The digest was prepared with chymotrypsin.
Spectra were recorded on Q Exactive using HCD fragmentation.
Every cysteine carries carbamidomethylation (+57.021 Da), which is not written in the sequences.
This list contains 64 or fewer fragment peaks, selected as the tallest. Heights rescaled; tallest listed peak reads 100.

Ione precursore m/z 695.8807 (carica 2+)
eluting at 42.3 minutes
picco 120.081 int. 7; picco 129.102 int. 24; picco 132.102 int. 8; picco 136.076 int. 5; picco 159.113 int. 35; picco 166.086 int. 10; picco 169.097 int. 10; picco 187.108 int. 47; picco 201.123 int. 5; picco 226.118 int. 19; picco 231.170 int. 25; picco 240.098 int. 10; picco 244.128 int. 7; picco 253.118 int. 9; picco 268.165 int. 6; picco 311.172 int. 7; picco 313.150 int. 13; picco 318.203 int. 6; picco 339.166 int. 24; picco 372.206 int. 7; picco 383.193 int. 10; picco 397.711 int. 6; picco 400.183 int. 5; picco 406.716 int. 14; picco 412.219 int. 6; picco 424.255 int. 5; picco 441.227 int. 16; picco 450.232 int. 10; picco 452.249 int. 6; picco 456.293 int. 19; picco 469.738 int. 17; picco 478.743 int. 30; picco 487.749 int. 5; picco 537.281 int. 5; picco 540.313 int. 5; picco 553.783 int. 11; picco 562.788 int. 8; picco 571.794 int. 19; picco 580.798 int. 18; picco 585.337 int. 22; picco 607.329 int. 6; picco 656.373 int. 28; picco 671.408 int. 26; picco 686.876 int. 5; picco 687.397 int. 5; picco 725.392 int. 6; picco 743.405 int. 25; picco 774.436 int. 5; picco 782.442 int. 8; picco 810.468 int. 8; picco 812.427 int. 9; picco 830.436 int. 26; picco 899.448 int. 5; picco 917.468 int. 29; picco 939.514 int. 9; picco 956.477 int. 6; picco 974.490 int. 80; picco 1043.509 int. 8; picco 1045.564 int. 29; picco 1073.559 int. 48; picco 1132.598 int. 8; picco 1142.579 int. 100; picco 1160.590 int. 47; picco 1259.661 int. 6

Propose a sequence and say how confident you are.
RSLVEASSSGVSVL
Confidence in the match: 99%

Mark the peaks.
y1 at 132.102, y2 at 231.170, y3 at 318.203, b4 at 456.293, b5 at 585.337, b6 at 656.373, b7 at 743.405, b7²⁺ at 372.206, b8 at 830.436, b9 at 917.468, b10 at 974.490, b10²⁺ at 487.749, b11 at 1073.559, b11²⁺ at 537.281, b12 at 1160.590, b12²⁺ at 580.798, b13 at 1259.661, b7-H2O at 725.392, b8-H2O at 812.427, b8-H2O²⁺ at 406.716, b9-H2O²⁺ at 450.232, b10-H2O at 956.477, b10-H2O²⁺ at 478.743, b12-H2O at 1142.579, b12-H2O²⁺ at 571.794, a11 at 1045.564, a12 at 1132.598, precursor-H2O²⁺ at 686.876, VS-CO internal at 159.113, VS-H2O internal at 169.097, VS internal at 187.108, SL internal at 201.123, SGV-H2O internal at 226.118, SGV internal at 244.128

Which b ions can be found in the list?
b4, b5, b6, b7, b8, b9, b10, b11, b12 and b13.

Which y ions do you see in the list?
y1, y2 and y3.